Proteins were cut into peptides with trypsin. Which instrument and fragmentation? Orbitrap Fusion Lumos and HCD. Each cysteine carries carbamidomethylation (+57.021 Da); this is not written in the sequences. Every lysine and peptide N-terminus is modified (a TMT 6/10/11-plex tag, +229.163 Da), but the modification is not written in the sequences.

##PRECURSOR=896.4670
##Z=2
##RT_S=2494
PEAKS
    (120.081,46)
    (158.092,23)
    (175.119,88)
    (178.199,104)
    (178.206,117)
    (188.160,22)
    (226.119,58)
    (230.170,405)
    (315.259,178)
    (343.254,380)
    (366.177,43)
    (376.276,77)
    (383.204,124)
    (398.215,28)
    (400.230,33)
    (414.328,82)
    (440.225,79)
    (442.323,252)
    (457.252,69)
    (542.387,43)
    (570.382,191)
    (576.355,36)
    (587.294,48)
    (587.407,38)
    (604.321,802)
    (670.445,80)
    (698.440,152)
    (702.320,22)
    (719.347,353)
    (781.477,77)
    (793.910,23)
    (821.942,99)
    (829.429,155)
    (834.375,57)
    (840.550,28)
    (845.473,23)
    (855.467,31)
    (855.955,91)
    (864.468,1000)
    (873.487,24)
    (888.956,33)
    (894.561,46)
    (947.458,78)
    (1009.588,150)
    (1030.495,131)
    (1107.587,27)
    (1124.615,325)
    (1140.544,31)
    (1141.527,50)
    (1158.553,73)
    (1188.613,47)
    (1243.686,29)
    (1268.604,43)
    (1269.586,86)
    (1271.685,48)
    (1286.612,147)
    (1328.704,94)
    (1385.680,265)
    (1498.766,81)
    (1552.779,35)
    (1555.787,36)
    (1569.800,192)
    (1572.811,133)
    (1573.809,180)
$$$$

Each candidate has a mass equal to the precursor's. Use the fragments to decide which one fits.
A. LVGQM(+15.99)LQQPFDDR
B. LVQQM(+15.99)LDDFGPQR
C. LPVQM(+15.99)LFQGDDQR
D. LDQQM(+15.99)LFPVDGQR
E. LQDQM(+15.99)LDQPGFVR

The answer is B, LVQQM(+15.99)LDDFGPQR.

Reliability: very high
Peak annotations:
imm(F): 120.081
y1-NH3: 158.092
y1: 175.119
cleaved tag: 230.170
a1: 315.259
b1: 343.254
y3-NH3: 383.204
y3: 400.230
a2: 414.328
y4-NH3: 440.225
b2: 442.323
y4: 457.252
a3: 542.387
b3: 570.382
y5-NH3: 587.294
y5: 604.321
a4: 670.445
b4: 698.440
y6-NH3: 702.320
y6: 719.347
b5-CH4SO: 781.477
y7: 834.375
b5: 845.473
precursor-CH4SO++: 864.468
b6-CH4SO: 894.561
y8: 947.458
b7-CH4SO: 1009.588
y9-CH4SO: 1030.495
b8-CH4SO: 1124.615
y10-CH4SO: 1158.553
b8: 1188.613
b9-CH4SO: 1271.685
y11-CH4SO: 1286.612
b10-CH4SO: 1328.704
y12-CH4SO: 1385.680